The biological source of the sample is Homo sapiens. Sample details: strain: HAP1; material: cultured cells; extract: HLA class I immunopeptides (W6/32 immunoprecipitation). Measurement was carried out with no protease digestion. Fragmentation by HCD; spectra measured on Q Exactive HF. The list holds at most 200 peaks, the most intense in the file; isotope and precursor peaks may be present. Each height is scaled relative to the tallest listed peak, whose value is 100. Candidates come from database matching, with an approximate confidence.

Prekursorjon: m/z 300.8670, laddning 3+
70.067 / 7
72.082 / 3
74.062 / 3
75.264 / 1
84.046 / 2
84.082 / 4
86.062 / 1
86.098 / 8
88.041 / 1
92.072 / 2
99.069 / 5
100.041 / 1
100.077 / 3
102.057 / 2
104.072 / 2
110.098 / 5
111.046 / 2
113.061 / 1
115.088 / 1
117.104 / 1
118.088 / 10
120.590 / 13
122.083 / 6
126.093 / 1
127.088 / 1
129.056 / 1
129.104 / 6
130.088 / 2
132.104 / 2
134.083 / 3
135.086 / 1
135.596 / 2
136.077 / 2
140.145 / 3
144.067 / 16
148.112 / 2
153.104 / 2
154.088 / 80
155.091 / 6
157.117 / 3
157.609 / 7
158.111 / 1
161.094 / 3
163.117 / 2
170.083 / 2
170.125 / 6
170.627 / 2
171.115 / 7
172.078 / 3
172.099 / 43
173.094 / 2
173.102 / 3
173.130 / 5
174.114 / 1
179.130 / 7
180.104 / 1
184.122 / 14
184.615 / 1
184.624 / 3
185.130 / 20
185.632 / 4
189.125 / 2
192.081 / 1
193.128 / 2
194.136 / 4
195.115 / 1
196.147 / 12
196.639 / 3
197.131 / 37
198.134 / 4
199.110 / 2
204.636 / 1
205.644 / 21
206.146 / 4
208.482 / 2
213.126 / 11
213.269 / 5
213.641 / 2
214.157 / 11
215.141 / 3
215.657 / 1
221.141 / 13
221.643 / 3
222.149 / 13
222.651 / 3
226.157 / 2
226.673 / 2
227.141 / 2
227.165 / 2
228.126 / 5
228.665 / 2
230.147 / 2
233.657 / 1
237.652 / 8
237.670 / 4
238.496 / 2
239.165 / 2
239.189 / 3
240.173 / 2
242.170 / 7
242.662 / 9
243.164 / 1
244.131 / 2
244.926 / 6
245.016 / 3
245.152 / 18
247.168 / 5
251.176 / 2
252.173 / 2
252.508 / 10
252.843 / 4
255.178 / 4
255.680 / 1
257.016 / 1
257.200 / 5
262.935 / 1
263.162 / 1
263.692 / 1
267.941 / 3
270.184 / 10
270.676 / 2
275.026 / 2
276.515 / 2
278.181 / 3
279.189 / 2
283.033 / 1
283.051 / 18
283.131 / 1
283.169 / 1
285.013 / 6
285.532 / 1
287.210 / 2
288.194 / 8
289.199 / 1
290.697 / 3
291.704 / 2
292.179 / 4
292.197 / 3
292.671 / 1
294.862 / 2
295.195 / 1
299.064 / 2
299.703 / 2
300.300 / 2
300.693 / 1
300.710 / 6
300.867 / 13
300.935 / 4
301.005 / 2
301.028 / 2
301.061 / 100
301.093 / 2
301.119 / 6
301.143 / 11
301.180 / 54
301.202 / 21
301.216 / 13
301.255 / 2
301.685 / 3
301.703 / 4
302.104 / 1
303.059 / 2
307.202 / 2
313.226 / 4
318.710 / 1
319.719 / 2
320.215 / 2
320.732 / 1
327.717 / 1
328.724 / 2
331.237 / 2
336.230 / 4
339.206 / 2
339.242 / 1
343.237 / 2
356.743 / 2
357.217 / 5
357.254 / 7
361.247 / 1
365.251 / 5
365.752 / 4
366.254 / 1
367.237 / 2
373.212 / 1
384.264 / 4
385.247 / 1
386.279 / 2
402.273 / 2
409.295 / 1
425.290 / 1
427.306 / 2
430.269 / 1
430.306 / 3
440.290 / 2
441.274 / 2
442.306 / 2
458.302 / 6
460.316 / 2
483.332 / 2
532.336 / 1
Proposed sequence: SLLLVSVGL [65%]
Assigned peaks: imm V = 72.082, imm L/I = 86.098, y1 = 132.104, y2-H2O = 171.115, a2 = 173.130, y2 = 189.125, y3-H2O = 270.184, y3 = 288.194, y3 13C = 289.199, precursor-H2O^3 = 294.862, precursor-H2O^3 13C = 295.195, precursor^3 = 300.867, y4-H2O = 357.217, b4-H2O = 409.295, b4 = 427.306